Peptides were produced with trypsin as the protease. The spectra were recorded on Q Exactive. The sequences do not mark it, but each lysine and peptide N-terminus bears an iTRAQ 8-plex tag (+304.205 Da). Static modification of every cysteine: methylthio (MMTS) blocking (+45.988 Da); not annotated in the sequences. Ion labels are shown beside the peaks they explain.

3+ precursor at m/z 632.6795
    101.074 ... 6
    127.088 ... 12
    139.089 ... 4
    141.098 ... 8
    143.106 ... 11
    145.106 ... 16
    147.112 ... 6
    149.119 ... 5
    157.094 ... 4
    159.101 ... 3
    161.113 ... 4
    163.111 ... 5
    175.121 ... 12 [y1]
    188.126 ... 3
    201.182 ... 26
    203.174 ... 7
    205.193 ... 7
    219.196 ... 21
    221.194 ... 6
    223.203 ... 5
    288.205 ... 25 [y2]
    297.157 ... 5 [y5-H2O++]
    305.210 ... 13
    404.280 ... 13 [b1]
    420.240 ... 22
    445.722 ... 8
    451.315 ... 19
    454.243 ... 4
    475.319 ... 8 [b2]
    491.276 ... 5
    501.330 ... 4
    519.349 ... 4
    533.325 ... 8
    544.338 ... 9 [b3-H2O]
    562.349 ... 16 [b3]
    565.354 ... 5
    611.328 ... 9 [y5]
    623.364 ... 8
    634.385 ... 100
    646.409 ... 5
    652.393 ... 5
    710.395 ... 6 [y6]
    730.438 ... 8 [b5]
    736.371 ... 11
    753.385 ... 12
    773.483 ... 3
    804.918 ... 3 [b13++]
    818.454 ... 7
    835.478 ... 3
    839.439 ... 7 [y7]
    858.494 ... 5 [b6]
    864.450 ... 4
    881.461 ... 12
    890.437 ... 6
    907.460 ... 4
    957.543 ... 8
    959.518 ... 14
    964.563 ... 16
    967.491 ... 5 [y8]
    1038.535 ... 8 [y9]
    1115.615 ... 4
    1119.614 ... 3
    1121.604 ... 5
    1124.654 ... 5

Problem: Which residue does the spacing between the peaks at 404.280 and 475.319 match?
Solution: Difference 71.039, in line with alanine (A) (residue mass 71.037).

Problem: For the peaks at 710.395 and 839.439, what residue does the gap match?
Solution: The difference is 129.044, which corresponds to glutamate (E), residue mass 129.043.

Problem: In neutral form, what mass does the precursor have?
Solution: The value is 1895.017 Da, the product of (m/z − 1.00728) and 3.

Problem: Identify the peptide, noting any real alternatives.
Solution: VASPAQAQEVHADLR (99%)

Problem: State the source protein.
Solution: Putative triose-phosphate isomerase (Lalb_Chr24g0394141, A0A6A4NG99, Lupinus albus), residues 176 to 190 (not unique: other genes encoding it, 1).